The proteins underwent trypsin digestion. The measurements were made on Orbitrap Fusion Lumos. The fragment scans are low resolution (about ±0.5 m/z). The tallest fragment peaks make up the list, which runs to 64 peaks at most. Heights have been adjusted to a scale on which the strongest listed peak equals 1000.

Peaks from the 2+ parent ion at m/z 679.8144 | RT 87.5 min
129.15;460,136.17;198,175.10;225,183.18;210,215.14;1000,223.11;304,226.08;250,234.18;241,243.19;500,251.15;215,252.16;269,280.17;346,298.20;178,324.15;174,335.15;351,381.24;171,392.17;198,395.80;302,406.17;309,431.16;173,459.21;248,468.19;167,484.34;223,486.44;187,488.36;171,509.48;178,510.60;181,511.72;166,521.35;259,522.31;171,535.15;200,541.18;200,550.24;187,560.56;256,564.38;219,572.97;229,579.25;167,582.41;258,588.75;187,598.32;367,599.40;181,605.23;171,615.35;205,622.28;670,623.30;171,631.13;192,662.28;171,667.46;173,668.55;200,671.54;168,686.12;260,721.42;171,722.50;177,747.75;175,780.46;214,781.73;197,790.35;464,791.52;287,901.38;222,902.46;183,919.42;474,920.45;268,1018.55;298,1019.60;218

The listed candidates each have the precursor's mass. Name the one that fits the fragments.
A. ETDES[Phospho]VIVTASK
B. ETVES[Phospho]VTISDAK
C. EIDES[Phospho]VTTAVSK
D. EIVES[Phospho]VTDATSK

Answer D: EIVES[Phospho]VTDATSK.

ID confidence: almost certain
Fragment annotation: 129.15 [y1-18] | 215.14 [a2] | 234.18 [y2] | 243.19 [b2] | 324.15 [b3-18] | 335.15 [y3] | 395.80 [y8-98(2+)] | 406.17 [y4] | 521.35 [y5] | 605.23 [y6-17] | 615.35 [y11(2+)] | 622.28 [y6] | 623.30 [y6 13C] | 721.42 [y7] | 790.35 [y8-98] | 791.52 [y8-98 13C] | 919.42 [y9-98] | 920.45 [y9-98 13C] | 1018.55 [y10-98] | 1019.60 [y10-98 13C]